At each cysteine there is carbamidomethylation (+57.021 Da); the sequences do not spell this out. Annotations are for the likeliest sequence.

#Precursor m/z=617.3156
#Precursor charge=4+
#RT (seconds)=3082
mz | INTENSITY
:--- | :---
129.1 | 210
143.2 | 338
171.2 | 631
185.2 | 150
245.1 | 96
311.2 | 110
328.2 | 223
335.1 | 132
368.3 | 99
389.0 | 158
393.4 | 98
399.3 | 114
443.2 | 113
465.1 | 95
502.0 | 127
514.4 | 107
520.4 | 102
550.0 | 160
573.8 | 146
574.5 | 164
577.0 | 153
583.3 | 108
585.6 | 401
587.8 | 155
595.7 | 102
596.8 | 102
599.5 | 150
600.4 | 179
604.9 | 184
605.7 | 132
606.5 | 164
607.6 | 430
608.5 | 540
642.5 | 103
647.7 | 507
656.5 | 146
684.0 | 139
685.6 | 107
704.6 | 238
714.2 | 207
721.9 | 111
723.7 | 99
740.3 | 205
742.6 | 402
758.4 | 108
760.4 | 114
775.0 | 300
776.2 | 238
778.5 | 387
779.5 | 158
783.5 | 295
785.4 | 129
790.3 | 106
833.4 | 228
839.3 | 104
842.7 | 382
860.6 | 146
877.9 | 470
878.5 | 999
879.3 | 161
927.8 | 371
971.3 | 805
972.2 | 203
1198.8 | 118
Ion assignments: 335.1 y2 +CR | 785.4 y6 | 393.4 y6 2+ | 1198.8 y10 | 656.5 y11 2+ +I | 714.2 y12 2+ +D | 778.5 y13 2+ +E | 877.9 y15 2+ +AQ | 585.6 y15 3+ | 927.8 y16 2+ +V | 647.7 y17 3+ +S | 685.6 y18 3+ +L | 723.7 y20 3+ +GG | 742.6 y21 3+ +G | 171.2 b2 +VA | 783.5 b10 | 143.2 a2 | 842.7 y14 2+ or y7 | 971.3 y17 2+ or y8
Leading candidate: VAAGGGLSVAQEDIKVEGHAIECR
Match probability: 99%
Other candidates: none close
Molecular formula: C103H172N32O36S
Calculated mass: 2465.2333 Da
Share of listed intensity explained: 42%
Bond coverage: 14 of 23
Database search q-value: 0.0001
Protein match: Biotin carboxylase (accC, A0A1S1P342)
Organism: Methylorubrum extorquens

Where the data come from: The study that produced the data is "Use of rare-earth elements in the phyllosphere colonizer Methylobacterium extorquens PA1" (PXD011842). The analysed material came from Methylorubrum extorquens PA1. Conditions of this sample: strain: PA1; material: bacterial cells; setting: in planta (Arabidopsis thaliana phyllosphere). The sample was digested using trypsin. The spectra come from Orbitrap Fusion, and fragmentation was by HCD. Fragments were measured at unit resolution, so match them within 0.5 m/z.